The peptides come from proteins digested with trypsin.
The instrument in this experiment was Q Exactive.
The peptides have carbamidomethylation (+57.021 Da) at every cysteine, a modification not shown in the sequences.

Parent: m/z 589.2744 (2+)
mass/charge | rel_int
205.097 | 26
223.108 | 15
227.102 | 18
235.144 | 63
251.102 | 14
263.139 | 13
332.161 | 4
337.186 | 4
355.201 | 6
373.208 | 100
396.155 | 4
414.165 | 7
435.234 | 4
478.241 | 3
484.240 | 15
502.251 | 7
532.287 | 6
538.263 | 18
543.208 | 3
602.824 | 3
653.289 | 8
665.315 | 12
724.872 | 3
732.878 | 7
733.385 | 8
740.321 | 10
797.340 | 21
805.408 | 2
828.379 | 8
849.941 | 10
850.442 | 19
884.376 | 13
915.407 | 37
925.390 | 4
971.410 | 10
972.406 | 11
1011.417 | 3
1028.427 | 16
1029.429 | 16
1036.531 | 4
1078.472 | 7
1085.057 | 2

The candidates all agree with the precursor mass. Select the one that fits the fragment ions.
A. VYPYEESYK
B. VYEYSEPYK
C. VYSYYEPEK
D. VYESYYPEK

C, that is, VYSYYEPEK.

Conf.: 0.99
Assignments: 223.108 internal-YS-CO, 227.102 internal-EP, 235.144 a2, 251.102 internal-YS, 263.139 b2, 332.161 b3-H2O, 355.201 y3-H2O, 373.208 y3, 396.155 internal-YSY-H2O, 414.165 internal-YSY, 484.240 y4-H2O, 502.251 y4, 543.208 internal-SYYE, 665.315 y5, 828.379 y6, 884.376 b7-H2O, 915.407 y7, 1078.472 y8